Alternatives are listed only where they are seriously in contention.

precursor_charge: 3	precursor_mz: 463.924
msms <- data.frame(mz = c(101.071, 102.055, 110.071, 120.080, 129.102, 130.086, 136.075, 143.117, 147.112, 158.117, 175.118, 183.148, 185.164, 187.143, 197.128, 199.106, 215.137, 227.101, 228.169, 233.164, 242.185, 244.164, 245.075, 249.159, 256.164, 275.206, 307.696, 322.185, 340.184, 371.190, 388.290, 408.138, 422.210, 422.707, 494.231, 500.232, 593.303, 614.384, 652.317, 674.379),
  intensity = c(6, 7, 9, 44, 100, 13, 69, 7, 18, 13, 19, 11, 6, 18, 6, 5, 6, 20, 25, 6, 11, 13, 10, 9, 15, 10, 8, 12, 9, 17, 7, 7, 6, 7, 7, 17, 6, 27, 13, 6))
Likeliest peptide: [Carbamidomethyl]-VVDEYLPEIKK 0.70
Identified fragments: a1+ 129.102 | Imm-Y 136.075 | y5+ 614.384 | a2+ 228.169 | internal PE 227.101 | y1+ 147.112 | b3+ 371.190 | b4+ 500.232 | b2+ 256.164 | y1-NH3+ 130.086 | internal IK 242.185 | internal DE 245.075 | y2+ 275.206 | internal LPE 340.184 | y5++ 307.696 | y3+ 388.290 | internal DEY 408.138 | Imm-E 102.055 | internal PE-CO 199.106

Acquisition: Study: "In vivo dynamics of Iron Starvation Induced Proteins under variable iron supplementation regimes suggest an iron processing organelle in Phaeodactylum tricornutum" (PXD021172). The specimen is from Phaeodactylum tricornutum. Conditions of this sample: material: cells. For digestion, trypsin was used. Instrument = Q Exactive Plus.